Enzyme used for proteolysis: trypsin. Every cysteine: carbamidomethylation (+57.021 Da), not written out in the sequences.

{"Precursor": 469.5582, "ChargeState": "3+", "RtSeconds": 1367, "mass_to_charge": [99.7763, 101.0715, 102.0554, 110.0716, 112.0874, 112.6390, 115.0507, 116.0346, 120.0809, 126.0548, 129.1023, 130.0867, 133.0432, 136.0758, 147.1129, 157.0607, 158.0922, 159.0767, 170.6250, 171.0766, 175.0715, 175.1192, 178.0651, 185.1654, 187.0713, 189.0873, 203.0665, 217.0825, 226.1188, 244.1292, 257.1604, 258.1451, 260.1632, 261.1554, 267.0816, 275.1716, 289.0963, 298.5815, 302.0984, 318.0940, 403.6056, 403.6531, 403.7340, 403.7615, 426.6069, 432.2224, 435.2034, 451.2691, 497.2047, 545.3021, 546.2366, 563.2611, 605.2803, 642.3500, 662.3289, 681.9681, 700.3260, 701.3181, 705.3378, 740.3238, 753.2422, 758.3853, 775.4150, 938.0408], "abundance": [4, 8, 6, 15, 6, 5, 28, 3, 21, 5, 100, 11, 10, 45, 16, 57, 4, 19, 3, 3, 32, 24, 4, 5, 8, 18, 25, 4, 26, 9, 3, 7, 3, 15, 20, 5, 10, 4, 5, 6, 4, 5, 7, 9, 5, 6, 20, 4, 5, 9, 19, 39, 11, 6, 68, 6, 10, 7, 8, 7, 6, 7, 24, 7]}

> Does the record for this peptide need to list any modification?
No, none to report.

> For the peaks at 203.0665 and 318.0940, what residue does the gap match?
Observed 115.0275, residue mass 115.0269, matched to aspartate (D).

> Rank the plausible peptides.
SDDADKIVQCQK, 99%

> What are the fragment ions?
101.0715 is Imm-Q, 129.1023 is y1-H2O, 130.0867 is y1-NH3, 133.0432 is Imm-C(cam), 147.1129 is y1, 175.0715 is a2, 203.0665 is b2, 257.1604 is y2-H2O, 258.1451 is y2-NH3, 275.1716 is y2, 302.0984 is DDA internal, 318.0940 is b3, 435.2034 is y3, 546.2366 is y4-NH3, 563.2611 is y4, 662.3289 is y5, 758.3853 is y6-NH3, 775.4150 is y6